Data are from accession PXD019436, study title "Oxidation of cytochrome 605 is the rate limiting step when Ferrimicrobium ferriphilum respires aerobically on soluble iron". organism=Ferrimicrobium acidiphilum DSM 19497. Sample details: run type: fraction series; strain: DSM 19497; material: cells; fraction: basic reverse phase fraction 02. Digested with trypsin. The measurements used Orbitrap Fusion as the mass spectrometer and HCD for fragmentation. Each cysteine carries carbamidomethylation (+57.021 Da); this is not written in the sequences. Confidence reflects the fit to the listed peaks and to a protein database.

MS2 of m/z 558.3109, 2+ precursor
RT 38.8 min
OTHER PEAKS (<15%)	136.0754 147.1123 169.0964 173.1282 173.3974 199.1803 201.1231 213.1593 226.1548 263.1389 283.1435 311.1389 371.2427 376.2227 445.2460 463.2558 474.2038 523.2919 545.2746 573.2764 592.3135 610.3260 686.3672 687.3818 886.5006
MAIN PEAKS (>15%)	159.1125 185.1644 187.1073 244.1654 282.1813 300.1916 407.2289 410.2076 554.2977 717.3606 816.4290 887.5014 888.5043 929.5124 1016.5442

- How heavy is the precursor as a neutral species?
  Mass (neutral) 1114.607 Da, computed as (m/z − 1.00728) × 2.

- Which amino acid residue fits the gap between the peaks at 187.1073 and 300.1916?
  Measured gap 113.0843 versus residue mass 113.0841: a match to leucine or isoleucine (L/I).

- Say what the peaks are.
  y6 816.43
y5 717.36
y2 244.17
y8 1016.54
y7 929.51
b3-H2O 282.18
y3 407.23
b2 187.11
a2 159.11
y4 554.30
internal IV-CO 185.16
internal VYF 410.21
b3 300.19
internal SI-CO 173.13
internal VY 263.14
internal YF 311.14
internal IV 213.16
internal SI 201.12
internal IVYF 523.29
y2-H2O 226.15
y1 147.11
internal IVY 376.22
internal SIVY 463.26
internal YF-CO 283.14
internal YFY 474.20
imm(Y) 136.08
b2-H2O 169.10

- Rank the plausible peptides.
    VSIVYFYPK (near certain)

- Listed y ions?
  y1, y2, y3, y4, y5, y6, y7 and y8.